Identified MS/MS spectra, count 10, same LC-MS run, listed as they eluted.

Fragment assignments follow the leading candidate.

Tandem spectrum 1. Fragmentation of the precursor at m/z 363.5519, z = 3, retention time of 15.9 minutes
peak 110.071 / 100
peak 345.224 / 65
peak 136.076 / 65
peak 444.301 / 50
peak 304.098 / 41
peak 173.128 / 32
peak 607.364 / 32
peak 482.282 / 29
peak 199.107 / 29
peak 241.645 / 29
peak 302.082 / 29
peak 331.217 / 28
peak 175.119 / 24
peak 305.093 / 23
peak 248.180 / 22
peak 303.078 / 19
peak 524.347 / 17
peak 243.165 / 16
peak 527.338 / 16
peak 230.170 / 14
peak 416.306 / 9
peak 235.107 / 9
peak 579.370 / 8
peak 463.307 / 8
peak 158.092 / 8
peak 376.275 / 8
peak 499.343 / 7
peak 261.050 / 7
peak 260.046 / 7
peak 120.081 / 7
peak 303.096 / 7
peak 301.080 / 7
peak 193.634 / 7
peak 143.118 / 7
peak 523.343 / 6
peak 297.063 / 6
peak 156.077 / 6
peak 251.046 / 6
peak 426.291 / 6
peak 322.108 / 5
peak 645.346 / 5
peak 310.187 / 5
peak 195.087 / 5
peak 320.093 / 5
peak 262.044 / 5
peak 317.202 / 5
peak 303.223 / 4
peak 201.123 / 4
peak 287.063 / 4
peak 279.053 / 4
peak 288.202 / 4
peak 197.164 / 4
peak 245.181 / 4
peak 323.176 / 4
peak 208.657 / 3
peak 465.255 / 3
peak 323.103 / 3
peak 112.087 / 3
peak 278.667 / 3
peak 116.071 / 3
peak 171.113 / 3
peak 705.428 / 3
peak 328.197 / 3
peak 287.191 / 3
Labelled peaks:
* 175.12 = y1
* 288.20 = y2
* 345.22 = y3
* 482.28 = y4
* 241.65 = y4 2+
* 645.35 = y5
* 323.18 = y5 2+
* 331.22 = b1
* 444.30 = b2
* 607.36 = b3
* 158.09 = y1-NH3
* 328.20 = y3-NH3
* 465.26 = y4-NH3
* 426.29 = b2-H2O
* 303.22 = a1
* 416.31 = a2
* 579.37 = a3
* 143.12 = internal GI-CO
* 171.11 = internal GI
* 195.09 = internal HG
* 110.07 = imm. H
* 112.09 = imm. R-NH3
* 136.08 = imm. Y
* 230.17 = cleaved tag
Peptide: (+229.16)-TIYHGIR
Posterior probability: 0.99
Formula: C47[13C]4H82N13[15N]O12
Precursor neutral mass: 1087.634 Da

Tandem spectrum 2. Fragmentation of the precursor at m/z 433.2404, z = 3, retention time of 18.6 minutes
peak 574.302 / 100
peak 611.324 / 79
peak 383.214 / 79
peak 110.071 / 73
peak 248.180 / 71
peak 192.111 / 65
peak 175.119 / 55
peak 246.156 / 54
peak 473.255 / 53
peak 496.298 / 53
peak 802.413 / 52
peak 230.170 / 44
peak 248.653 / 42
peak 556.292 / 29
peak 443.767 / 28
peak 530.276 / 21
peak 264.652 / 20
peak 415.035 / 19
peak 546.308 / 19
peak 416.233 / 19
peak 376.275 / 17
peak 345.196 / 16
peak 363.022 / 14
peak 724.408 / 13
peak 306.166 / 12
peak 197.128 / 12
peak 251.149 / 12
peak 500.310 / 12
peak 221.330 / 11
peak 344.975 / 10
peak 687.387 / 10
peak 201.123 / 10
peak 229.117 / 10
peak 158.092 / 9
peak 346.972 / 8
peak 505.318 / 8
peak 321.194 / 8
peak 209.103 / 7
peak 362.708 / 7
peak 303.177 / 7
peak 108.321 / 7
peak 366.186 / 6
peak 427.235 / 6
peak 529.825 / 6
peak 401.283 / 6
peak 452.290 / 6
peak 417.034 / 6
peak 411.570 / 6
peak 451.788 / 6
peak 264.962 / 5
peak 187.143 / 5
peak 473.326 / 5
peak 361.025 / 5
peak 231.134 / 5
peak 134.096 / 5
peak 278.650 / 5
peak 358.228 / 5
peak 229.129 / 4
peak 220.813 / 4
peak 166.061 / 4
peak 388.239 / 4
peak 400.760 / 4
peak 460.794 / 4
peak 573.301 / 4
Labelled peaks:
* 175.12 = y1
* 246.16 = y2
* 383.21 = y3
* 192.11 = y3 2+
* 496.30 = y4
* 248.65 = y4 2+
* 611.32 = y5
* 306.17 = y5 2+
* 724.41 = y6
* 362.71 = y6 2+
* 345.20 = b1
* 416.23 = b2
* 473.26 = b3
* 574.30 = b4
* 687.39 = b5
* 802.41 = b6
* 158.09 = y1-NH3
* 229.13 = y2-NH3
* 366.19 = y3-NH3
* 556.29 = b4-H2O
* 388.24 = a2
* 546.31 = a4
* 427.24 = p-H2O 3+
* 201.12 = internal LD-CO
* 209.10 = internal HA
* 229.12 = internal LD
* 251.15 = internal LH
* 110.07 = imm. H
* 230.17 = cleaved tag
Peptide: (+229.16)-DAGTLDLHAR
Posterior probability: 0.99
Formula: C52[13C]4H93N16[15N]O18
Precursor neutral mass: 1296.699 Da

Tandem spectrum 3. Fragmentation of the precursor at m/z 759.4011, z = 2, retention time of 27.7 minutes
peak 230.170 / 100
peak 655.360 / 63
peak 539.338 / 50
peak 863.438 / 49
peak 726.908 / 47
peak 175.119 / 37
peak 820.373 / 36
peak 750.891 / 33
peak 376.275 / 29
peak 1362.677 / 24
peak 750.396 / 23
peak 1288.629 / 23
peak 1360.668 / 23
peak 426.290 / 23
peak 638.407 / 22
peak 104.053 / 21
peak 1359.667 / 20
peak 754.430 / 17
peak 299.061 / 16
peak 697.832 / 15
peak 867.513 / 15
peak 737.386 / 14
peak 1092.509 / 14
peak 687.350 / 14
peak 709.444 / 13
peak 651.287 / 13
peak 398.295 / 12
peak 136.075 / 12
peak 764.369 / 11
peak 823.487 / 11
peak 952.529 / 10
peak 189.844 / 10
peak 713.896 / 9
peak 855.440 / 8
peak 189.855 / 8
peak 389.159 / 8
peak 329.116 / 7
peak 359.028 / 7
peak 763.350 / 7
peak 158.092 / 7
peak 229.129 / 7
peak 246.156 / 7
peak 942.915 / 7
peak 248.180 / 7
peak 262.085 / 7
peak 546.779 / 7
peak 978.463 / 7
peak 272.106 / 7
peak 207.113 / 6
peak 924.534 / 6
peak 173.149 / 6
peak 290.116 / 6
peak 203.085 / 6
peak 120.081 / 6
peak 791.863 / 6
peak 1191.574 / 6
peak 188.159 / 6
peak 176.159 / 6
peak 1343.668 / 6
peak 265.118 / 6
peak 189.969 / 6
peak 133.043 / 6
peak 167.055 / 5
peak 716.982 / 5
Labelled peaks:
* 175.12 = y1
* 246.16 = y2
* 651.29 = y6
* 764.37 = y7
* 863.44 = y8
* 978.46 = y9
* 1092.51 = y10
* 1191.57 = y11
* 426.29 = b2
* 655.36 = b4
* 754.43 = b5
* 867.51 = b6
* 924.53 = b7
* 158.09 = y1-NH3
* 229.13 = y2-NH3
* 389.16 = y3-NH3
* 398.30 = a2
* 750.40 = p-H2O 2+
* 750.89 = p-NH3 2+
* 133.04 = imm. C(cam)
* 230.17 = cleaved tag
Peptide: (+229.16)-PVNDVLGTSC(+57.02)AR
Posterior probability: 0.99
Formula: C60[13C]4H109N18[15N]O21S
Precursor neutral mass: 1516.788 Da

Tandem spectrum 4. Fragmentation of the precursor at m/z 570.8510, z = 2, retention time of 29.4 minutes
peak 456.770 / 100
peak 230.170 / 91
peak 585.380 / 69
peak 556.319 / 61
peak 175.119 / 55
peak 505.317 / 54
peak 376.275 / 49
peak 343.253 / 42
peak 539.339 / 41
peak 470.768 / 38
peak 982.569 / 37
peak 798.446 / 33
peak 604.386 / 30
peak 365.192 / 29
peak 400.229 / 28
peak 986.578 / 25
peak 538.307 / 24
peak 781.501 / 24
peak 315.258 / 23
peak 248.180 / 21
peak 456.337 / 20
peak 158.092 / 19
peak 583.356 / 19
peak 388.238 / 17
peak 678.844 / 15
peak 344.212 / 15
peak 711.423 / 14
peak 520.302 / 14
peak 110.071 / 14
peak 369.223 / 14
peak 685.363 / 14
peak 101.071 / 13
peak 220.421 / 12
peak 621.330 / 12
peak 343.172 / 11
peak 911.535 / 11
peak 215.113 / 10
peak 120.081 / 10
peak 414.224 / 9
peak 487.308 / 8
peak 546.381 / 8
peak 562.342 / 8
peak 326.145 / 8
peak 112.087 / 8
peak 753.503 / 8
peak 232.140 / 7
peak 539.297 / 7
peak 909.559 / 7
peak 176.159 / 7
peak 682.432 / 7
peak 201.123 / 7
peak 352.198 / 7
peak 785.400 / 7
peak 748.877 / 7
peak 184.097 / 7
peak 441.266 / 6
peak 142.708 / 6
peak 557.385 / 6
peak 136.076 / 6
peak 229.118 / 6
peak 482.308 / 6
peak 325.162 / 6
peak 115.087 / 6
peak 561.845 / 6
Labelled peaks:
* 175.12 = y1
* 232.14 = y2
* 556.32 = y5
* 685.36 = y6
* 798.45 = y7
* 343.25 = b1
* 456.34 = b2
* 585.38 = b3
* 682.43 = b4
* 781.50 = b5
* 909.56 = b6
* 158.09 = y1-NH3
* 215.11 = y2-NH3
* 343.17 = y3-NH3
* 539.30 = y5-NH3
* 315.26 = a1
* 557.39 = a3
* 753.50 = a5
* 561.85 = p-H2O 2+
* 562.34 = p-NH3 2+
* 101.07 = imm. Q
* 112.09 = imm. R-NH3
* 230.17 = cleaved tag
Peptide: (+229.16)-LLEPVQGR
Posterior probability: 0.99
Formula: C48[13C]4H90N13[15N]O14
Precursor neutral mass: 1139.687 Da

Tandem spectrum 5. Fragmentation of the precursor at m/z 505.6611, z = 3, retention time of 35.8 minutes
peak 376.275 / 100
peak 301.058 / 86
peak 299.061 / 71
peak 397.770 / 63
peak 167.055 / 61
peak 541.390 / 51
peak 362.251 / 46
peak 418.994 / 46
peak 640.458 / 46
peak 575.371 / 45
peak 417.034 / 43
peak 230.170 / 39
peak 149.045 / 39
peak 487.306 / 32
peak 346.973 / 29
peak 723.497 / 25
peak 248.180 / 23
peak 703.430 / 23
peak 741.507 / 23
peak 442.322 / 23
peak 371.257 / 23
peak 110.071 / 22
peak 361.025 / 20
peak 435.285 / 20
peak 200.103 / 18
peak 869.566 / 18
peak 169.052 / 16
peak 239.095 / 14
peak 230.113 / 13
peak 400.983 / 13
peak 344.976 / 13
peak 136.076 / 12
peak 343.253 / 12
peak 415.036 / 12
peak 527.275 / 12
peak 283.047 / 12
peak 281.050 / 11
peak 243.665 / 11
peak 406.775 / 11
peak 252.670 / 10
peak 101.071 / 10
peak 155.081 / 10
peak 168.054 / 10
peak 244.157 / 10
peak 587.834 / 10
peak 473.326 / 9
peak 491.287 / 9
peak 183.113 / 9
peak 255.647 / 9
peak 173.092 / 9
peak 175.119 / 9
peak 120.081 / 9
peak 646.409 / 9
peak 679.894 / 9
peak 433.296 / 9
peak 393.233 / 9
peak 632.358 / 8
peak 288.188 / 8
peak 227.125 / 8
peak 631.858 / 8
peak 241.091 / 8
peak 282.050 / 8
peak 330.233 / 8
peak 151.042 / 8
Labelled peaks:
* 376.28 = y1
* 252.67 = y2 2+
* 575.37 = y3
* 288.19 = y3 2+
* 646.41 = y4
* 703.43 = y5
* 343.25 = b1
* 442.32 = b2
* 541.39 = b3
* 640.46 = b4
* 741.51 = b5
* 869.57 = b7
* 487.31 = y2-NH3
* 244.16 = y2-NH3 2+
* 723.50 = b5-H2O
* 200.10 = internal AGA
* 230.11 = internal TAG
* 101.07 = imm. Q
* 230.17 = cleaved tag
Peptide: (+229.16)-IVVVTAGAAQK(+229.16)
Posterior probability: 0.99
Formula: C63[13C]8H125N15[15N]2O18
Precursor neutral mass: 1513.961 Da

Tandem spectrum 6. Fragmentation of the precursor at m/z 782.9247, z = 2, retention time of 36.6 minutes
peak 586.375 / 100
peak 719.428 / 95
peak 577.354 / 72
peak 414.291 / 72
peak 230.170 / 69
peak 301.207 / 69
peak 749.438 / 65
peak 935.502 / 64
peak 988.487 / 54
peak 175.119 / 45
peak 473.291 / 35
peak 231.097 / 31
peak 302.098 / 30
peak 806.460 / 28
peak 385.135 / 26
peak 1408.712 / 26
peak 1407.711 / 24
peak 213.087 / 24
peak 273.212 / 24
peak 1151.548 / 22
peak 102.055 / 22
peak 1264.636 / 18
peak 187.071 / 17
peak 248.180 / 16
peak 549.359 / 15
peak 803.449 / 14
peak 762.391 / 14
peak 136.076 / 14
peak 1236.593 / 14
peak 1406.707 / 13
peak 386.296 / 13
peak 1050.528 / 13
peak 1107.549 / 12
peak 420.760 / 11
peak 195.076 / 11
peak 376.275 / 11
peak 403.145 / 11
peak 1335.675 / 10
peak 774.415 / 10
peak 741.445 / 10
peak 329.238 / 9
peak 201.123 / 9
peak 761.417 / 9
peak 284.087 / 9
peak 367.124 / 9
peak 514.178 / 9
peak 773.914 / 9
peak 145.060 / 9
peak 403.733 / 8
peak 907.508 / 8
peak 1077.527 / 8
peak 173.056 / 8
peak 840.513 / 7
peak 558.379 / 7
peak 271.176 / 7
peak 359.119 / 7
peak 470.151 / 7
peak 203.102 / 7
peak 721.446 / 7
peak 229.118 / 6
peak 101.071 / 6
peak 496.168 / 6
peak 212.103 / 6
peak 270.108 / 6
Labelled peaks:
* 175.12 = y1
* 762.39 = y6
* 988.49 = y8
* 1151.55 = y9
* 1264.64 = y10
* 301.21 = b1
* 414.29 = b2
* 577.35 = b3
* 803.45 = b5
* 1077.53 = b7
* 271.18 = y2-NH3
* 273.21 = a1
* 386.30 = a2
* 549.36 = a3
* 773.91 = p-H2O 2+
* 102.06 = imm. E
* 136.08 = imm. Y
* 230.17 = cleaved tag
* 774.42 = p-H2O 2+ iso1
Peptide: (+229.16)-ALYPEC(+57.02)NLSLR
Posterior probability: 0.99
Formula: C66[13C]4H114N17[15N]O20S
Precursor neutral mass: 1563.835 Da

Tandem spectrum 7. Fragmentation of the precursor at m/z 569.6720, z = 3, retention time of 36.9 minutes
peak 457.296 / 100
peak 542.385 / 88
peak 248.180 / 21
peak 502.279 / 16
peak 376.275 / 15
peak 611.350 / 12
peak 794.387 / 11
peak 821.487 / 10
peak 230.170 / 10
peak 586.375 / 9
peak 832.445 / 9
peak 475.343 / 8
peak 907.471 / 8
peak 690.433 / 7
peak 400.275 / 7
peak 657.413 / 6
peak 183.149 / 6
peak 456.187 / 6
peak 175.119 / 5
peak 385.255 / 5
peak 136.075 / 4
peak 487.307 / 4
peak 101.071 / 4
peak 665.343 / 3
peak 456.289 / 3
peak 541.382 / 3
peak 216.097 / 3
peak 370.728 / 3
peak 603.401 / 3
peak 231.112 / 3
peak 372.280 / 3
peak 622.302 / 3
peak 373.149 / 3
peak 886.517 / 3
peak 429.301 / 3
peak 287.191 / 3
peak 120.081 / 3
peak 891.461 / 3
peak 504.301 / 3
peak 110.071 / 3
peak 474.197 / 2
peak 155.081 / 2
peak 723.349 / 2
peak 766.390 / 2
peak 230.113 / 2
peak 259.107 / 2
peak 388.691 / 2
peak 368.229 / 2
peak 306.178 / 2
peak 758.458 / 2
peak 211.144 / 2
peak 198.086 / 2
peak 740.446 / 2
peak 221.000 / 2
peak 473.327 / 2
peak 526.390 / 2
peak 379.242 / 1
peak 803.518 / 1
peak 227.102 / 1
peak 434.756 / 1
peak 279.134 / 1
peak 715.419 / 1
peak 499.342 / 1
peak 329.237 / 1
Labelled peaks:
* 175.12 = y1
* 385.26 = y3
* 611.35 = y5
* 306.18 = y5 2+
* 821.49 = y7
* 329.24 = b1
* 487.31 = b3
* 586.38 = b4
* 657.41 = b5
* 758.46 = b6
* 886.52 = b7
* 368.23 = y3-NH3
* 740.45 = b6-H2O
* 101.07 = imm. Q
* 230.17 = cleaved tag
Peptide: (+229.16)-VGTVATQPIPEPIR
Posterior probability: 0.90
Formula: C74[13C]4H132N19[15N]O22
Precursor neutral mass: 1705.994 Da

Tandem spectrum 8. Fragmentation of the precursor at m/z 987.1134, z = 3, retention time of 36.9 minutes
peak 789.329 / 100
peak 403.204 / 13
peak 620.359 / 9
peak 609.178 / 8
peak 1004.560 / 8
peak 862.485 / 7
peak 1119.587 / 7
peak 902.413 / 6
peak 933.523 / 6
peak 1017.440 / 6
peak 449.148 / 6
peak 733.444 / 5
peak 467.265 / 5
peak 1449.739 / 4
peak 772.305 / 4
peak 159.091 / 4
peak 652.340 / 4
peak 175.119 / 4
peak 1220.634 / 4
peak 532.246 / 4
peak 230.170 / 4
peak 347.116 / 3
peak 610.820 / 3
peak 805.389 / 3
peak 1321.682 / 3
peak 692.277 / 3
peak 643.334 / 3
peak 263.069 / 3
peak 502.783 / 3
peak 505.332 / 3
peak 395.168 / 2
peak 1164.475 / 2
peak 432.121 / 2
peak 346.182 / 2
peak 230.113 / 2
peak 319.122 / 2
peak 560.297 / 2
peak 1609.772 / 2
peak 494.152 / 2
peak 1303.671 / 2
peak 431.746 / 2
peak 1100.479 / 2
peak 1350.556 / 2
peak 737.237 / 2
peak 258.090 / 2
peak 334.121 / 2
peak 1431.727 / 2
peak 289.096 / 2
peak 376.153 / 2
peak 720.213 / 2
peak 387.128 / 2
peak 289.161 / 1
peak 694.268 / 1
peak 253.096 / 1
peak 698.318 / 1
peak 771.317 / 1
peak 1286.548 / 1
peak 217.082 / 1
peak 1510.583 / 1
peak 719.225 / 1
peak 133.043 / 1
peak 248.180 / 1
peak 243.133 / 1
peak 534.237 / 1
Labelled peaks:
* 175.12 = y1
* 289.16 = y2
* 346.18 = y3
* 403.20 = y4
* 532.25 = y5
* 692.28 = y6
* 789.33 = y7
* 395.17 = y7 2+
* 902.41 = y8
* 1017.44 = y9
* 1164.48 = y10
* 1350.56 = y11
* 1510.58 = y12
* 505.33 = b2
* 620.36 = b3
* 733.44 = b4
* 862.49 = b5
* 431.75 = b5 2+
* 933.52 = b6
* 467.27 = b6 2+
* 1004.56 = b7
* 502.78 = b7 2+
* 1119.59 = b8
* 560.30 = b8 2+
* 1220.63 = b9
* 610.82 = b9 2+
* 1321.68 = b10
* 1449.74 = b11
* 1609.77 = b12
* 805.39 = b12 2+
* 771.32 = y7-H2O
* 772.31 = y7-NH3
* 1100.48 = y10-CH4SO
* 1286.55 = y11-CH4SO
* 1303.67 = b10-H2O
* 652.34 = b10-H2O 2+
* 1431.73 = b11-H2O
* 217.08 = internal DT
* 230.11 = internal TQ
* 243.13 = internal IE
* 258.09 = internal PC(+57.02)
* 263.07 = internal M(+15.99)D
* 289.10 = internal QC(+57.02)
* 319.12 = internal C(+57.02)W-CO
* 334.12 = internal WM(+15.99)
* 347.12 = internal C(+57.02)W
* 376.15 = internal M(+15.99)DI
* 449.15 = internal WM(+15.99)D
* 494.15 = internal C(+57.02)WM(+15.99)
* 609.18 = internal C(+57.02)WM(+15.99)D
* 133.04 = imm. C(cam)
* 159.09 = imm. W
* 230.17 = cleaved tag
Peptide: K(+229.16)FDIEAADTTQC(+57.02)WM(+15.99)DIPC(+57.02)EGGNR
Posterior probability: 0.98
Formula: C121[13C]4H192N33[15N]O43S3
Precursor neutral mass: 2958.318 Da

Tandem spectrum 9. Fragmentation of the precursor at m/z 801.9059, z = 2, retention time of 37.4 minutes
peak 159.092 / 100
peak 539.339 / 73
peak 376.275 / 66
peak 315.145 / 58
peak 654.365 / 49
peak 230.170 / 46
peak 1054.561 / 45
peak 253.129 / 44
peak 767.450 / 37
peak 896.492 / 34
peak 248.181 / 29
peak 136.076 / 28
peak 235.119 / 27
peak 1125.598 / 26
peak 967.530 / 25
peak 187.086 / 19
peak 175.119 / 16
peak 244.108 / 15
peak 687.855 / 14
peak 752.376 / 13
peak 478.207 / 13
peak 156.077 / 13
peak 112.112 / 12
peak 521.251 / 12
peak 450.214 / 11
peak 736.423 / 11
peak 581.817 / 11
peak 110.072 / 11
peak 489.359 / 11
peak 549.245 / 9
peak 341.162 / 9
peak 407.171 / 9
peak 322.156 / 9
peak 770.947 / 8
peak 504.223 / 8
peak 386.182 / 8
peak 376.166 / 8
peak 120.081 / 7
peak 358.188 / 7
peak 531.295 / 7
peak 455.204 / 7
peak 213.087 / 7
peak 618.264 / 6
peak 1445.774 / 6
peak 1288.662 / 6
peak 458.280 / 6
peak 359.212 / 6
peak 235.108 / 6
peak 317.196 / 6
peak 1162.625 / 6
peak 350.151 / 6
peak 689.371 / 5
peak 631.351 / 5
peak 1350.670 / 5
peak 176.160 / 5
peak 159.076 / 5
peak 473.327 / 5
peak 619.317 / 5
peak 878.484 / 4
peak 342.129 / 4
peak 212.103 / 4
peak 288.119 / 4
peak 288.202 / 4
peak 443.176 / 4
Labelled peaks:
* 376.28 = y1
* 539.34 = y2
* 654.37 = y3
* 767.45 = y4
* 896.49 = y5
* 967.53 = y6
* 1054.56 = y7
* 1125.60 = y8
* 1288.66 = y9
* 315.15 = b3
* 478.21 = b4
* 549.25 = b5
* 878.48 = y5-H2O
* 618.26 = b6-H2O
* 450.21 = a4
* 521.25 = a5
* 159.08 = internal AS
* 235.11 = internal YA
* 244.11 = internal GW
* 288.12 = internal SAE
* 322.16 = internal WY-CO
* 350.15 = internal WY
* 407.17 = internal GWY
* 136.08 = imm. Y
* 159.09 = imm. W
* 230.17 = cleaved tag
Peptide: AGWYASAEIDYK(+229.16)
Posterior probability: 0.99
Formula: C72[13C]4H108N15[15N]O22
Precursor neutral mass: 1601.797 Da

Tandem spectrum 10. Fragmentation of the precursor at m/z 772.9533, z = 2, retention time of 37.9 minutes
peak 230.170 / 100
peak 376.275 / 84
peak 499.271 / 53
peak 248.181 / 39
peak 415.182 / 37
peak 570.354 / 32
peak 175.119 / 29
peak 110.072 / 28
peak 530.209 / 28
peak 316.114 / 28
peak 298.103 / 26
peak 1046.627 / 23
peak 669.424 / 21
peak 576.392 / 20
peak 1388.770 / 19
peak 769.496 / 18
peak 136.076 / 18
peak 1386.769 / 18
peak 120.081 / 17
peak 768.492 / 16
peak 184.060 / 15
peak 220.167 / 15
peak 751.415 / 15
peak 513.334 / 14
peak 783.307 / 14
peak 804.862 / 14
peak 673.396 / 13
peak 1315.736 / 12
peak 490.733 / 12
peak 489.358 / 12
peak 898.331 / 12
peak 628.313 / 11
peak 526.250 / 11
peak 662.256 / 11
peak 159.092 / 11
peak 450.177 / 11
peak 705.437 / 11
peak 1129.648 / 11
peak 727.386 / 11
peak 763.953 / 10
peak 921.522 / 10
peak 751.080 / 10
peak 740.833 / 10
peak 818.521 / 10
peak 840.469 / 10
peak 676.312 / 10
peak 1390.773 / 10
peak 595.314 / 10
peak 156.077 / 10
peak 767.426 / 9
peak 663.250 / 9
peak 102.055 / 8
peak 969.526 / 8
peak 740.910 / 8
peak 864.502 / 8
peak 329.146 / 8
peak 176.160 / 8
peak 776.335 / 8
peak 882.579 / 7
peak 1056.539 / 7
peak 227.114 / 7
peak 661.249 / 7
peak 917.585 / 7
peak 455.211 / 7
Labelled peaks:
* 376.28 = y1
* 489.36 = y2
* 576.39 = y3
* 705.44 = y4
* 818.52 = y5
* 917.59 = y6
* 1046.63 = y7
* 499.27 = b3
* 628.31 = b4
* 727.39 = b5
* 840.47 = b6
* 1056.54 = b8
* 763.95 = p-H2O 2+
* 102.06 = imm. E
* 230.17 = cleaved tag
Peptide: (+229.16)-PGDEVIESIK(+229.16)
Posterior probability: 0.99
Formula: C63[13C]8H119N13[15N]2O22
Precursor neutral mass: 1543.892 Da

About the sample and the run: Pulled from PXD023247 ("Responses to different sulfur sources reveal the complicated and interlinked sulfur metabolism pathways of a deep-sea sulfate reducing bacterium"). The analysed material came from Oceanidesulfovibrio marinus. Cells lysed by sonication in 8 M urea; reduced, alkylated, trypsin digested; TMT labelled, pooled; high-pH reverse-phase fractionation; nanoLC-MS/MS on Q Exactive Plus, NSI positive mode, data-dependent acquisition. Experimental condition: run type: fraction series; strain: CS1; material: cells. Enzyme used for proteolysis: trypsin. Mass spectrometer Q Exactive Plus, fragmentation HCD.